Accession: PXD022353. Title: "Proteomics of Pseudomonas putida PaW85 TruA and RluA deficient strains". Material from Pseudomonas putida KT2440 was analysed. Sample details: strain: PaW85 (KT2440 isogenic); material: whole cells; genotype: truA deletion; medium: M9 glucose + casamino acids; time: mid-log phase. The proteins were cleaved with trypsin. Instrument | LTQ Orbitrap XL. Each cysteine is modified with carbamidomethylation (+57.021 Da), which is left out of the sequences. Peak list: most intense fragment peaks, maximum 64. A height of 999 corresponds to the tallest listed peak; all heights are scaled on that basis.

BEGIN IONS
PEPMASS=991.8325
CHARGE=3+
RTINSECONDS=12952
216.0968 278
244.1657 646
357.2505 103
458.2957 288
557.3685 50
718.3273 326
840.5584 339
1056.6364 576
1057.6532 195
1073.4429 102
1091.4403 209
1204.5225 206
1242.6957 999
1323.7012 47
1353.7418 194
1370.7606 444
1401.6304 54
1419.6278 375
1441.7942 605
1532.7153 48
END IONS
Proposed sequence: FMGPEGVGNDSISQIAQDASEGLLVTLPK
Confidence: 0.90
PTMs: none | Theoretical neutral mass: 2972.4801 Da | Mass error: -1.5 ppm | Matched intensity: 96% | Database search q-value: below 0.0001
Peaks accounted for:
mz,ion
244.1657,y2
357.2505,y3
458.2957,y4
557.3685,y5
840.5584,y8
1056.6364,y10
1242.6957,y12
1370.7606,y13
1441.7942,y14
718.3273,b7
1091.4403,b11
1204.5225,b12
1419.6278,b14
1532.7153,b15
1353.7418,y13-17
1073.4429,b11-18
1401.6304,b14-18
216.0968,SQ internal